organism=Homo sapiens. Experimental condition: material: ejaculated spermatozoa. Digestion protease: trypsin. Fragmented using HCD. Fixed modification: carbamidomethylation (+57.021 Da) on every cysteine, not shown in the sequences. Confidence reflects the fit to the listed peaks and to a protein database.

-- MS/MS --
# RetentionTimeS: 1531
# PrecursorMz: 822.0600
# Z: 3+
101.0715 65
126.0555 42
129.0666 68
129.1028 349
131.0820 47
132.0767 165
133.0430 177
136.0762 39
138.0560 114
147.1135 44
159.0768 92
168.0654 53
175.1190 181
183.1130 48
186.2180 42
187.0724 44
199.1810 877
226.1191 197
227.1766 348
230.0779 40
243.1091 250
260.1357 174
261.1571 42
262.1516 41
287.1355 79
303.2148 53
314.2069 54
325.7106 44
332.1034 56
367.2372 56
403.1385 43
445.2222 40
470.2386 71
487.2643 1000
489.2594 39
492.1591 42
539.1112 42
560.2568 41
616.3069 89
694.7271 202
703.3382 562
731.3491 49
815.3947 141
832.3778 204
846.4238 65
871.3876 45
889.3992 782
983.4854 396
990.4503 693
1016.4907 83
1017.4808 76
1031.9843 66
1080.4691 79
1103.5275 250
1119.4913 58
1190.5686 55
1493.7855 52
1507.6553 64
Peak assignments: y1 +R (175.1190) | y2 +S (262.1516) | y4 +PQ (487.2643) | y5 +E (616.3069) | y6 +S (703.3382) | y7 +E (832.3778) | y8 +G (889.3992) | y9 +T (990.4503) | y10 +L (1103.5275) | y11 +S (1190.5686) | y14 +DN[Deamidated]S (1507.6553) | y21 2+ (1119.4913) | b2 +LI (227.1766) | b3 +S (314.2069) | y4-NH3 (470.2386) | y8-H2O (871.3876) | b4-H2O (367.2372) | a2 (199.1810) | SA-CO internal (131.0820) | SA internal (159.0768) | GE internal (187.0724) | PQ internal (226.1191) | SAQ internal (287.1355) | GCKV internal (445.2222) | Imm-Q (101.0715) | Imm-C(cam) (133.0430)
Best hit: LISAQGCKVDN[Deamidated]SSLTGESEPQSR
Estimated probability: 90%
Lower-ranked matches: LISAQ[Deamidated]GCKVDNSSLTGESEPQSR 10%
Chemical formula: C99H166N30O41S
Precursor error: +1.4 ppm
Explained intensity: 67%
Source protein: Sodium/potassium-transporting ATPase subunit alpha-4 (ATP1A4, Q13733)
Protein's organism: Homo sapiens
Measured neutral mass: 2463.158 Da